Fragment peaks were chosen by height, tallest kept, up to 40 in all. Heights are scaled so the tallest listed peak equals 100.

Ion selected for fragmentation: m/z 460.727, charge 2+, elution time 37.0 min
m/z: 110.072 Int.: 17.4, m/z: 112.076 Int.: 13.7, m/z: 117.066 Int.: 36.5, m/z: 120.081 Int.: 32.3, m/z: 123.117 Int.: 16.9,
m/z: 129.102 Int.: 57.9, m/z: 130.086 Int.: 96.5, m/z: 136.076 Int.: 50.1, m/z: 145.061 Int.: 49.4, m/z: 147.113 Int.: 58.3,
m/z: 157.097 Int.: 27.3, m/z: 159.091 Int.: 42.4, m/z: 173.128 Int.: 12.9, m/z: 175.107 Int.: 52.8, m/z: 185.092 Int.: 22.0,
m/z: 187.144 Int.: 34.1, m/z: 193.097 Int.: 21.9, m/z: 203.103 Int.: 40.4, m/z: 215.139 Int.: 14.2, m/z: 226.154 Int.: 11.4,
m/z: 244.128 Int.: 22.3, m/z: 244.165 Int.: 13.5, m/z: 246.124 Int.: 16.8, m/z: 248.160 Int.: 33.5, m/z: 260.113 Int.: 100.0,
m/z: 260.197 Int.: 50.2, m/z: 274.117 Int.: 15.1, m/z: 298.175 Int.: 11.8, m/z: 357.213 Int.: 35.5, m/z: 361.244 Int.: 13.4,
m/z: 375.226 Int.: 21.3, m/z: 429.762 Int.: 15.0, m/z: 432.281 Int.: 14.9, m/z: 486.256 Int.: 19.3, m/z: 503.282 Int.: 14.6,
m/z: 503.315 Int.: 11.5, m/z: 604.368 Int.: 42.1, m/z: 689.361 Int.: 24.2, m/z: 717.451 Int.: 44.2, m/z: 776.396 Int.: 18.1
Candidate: SGSWQDLK
Estimated probability: 0.99
Formula: C40H61N11O14
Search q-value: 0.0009
From protein: LD40489p (SF2, Q9V3W7)
Residues: 125-132
Observed mass: 919.439 Da
Cleavage: one end was not made by the enzyme
Residues whose order the peaks leave open: S1-G2
Assigned peaks:
| m/z | ion |
|---|---|
| 130.086 | y1-NH3+ |
| 147.113 | y1+ |
| 129.102 | y1-H2O+ |
| 260.197 | y2+ |
| 145.061 | b2+ |
| 159.091 | immonium W |
| 117.066 | a2+ |
| 357.213 | y3-H2O+ |
| 689.361 | y5+ |
| 375.226 | y3+ |
| 486.256 | y4-NH3+ |
| 776.396 | y6+ |
| 503.282 | y4+ |

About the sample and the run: The sample under study is from Drosophila melanogaster. Digestion enzyme: trypsin. Peptides were fragmented with HCD and the spectra were recorded on Q Exactive.